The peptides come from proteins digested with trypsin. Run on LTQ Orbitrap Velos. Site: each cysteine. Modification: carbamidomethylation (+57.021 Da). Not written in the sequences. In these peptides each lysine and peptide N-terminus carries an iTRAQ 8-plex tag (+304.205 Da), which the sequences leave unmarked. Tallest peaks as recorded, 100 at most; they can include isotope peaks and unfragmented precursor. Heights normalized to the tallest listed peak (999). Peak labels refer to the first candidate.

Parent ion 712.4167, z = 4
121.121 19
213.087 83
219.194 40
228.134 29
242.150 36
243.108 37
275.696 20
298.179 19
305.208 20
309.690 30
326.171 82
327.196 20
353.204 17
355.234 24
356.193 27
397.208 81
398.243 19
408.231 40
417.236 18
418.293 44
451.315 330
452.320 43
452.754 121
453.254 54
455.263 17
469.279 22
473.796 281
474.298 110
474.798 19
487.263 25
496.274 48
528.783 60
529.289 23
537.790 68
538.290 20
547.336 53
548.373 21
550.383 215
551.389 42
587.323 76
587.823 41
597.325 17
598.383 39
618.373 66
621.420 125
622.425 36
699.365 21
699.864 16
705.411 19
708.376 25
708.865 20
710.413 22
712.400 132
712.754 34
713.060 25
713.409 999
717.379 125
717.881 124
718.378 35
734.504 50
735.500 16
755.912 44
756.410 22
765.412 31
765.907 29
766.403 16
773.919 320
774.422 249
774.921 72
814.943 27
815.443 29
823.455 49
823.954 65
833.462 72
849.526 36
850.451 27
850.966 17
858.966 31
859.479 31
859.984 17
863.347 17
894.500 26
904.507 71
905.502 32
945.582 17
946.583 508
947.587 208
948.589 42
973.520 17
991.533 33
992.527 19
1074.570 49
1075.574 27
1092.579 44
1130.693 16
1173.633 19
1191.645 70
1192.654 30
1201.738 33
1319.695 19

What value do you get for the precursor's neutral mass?
The value is 2845.638 Da, the product of (m/z − 1.00728) and 4.

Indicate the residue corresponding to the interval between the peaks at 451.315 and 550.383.
The gap amounts to 99.068; the matching residue is valine (V) at residue mass 99.068.

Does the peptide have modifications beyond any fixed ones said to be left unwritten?
No modifications to list.

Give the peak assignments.
m/z 451.315: y1
m/z 550.383: y2
m/z 275.696: y2++
m/z 621.420: y3
m/z 734.504: y4
m/z 849.526: y5
m/z 946.583: y6
m/z 473.796: y6++
m/z 1130.693: y8
m/z 1201.738: y9
m/z 418.293: b1
m/z 547.336: b2
m/z 618.373: b3
m/z 705.411: b4
m/z 833.462: b5
m/z 904.507: b6
m/z 991.533: b7
m/z 1092.579: b8
m/z 1191.645: b9
m/z 1319.695: b10
m/z 973.520: b7-H2O
m/z 1074.570: b8-H2O
m/z 1173.633: b9-H2O
m/z 213.087: internal PD
m/z 228.134: internal VQ
m/z 242.150: internal VAA
m/z 243.108: internal QN
m/z 326.171: internal IPD
m/z 355.234: internal LVAA
m/z 356.193: internal QNL
m/z 397.208: internal AIPD
m/z 496.274: internal PDLAV
m/z 121.121: tag reporter
m/z 452.320: y1 isotope
m/z 474.298: y6++ isotope
m/z 474.798: y6++ 2nd isotope
m/z 551.389: y2 isotope
m/z 622.425: y3 isotope
m/z 947.587: y6 isotope
m/z 948.589: y6 2nd isotope
m/z 1075.574: b8-H2O isotope
m/z 1192.654: b9 isotope

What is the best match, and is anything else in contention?
LEASQASTVQNLVAAIPDLAVK
Confidence: 0.99
Other candidates: none close

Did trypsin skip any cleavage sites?
No.

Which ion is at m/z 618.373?
What appears at m/z 618.373 is b3, namely the first 3 residues (LEA), charge 1+.

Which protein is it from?
Uncharacterized protein (PTTT1_LOCUS49357, A0A8J9XCC0), residues 54 to 75.

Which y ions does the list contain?
y1, y2, y3, y4, y5, y6, y8 and y9.